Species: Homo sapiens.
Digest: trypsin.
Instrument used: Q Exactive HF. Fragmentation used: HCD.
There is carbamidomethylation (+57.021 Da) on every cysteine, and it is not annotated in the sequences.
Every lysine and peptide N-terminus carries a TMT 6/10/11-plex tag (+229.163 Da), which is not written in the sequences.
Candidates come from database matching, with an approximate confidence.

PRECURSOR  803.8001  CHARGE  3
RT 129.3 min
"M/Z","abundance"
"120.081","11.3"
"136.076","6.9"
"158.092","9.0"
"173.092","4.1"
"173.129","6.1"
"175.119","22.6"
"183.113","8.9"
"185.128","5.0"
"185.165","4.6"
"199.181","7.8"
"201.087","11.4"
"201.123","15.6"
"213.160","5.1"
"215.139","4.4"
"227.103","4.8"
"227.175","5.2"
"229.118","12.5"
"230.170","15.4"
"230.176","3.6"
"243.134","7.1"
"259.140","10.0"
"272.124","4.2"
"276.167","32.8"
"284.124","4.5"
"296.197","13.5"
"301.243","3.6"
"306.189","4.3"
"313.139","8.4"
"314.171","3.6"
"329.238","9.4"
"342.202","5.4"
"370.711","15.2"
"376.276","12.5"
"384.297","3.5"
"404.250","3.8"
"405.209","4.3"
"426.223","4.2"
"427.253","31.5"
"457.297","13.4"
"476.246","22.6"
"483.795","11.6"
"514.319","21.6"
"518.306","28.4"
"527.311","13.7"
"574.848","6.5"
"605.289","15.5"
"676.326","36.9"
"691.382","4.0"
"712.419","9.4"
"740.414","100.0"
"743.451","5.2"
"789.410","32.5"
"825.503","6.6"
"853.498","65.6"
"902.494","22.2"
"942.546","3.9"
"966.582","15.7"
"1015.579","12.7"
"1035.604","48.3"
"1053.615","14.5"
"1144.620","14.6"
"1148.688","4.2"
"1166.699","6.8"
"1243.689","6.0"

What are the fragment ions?
175.119 → y1
276.167 → y2
405.209 → y3
476.246 → y4
605.289 → y5
676.326 → y6
789.410 → y7
902.494 → y8
1015.579 → y9
1144.620 → y10
1243.689 → y11
329.238 → b1
457.297 → b2
514.319 → b3
740.414 → b5
853.498 → b6
966.582 → b7
1053.615 → b8
1166.699 → b9
158.092 → y1-NH3
259.140 → y2-NH3
1035.604 → b8-H2O
1148.688 → b9-H2O
301.243 → a1
712.419 → a5
825.503 → a6
173.092 → int. AE-CO
173.129 → int. IS-CO
183.113 → int. IS-H2O
185.128 → int. LA
185.165 → int. LV-CO
199.181 → int. LI-CO
201.087 → int. AE
201.123 → int. IS
213.160 → int. LV
215.139 → int. EL-CO
227.103 → int. PE
227.175 → int. LI
229.118 → int. VE
243.134 → int. EL
272.124 → int. AEA
284.124 → int. GPE
314.171 → int. LAE
342.202 → int. LVE
427.253 → int. ILAE
230.170 → whole tag

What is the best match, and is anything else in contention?
VQGPELISLVELILAEAETR
Probability correct: 99%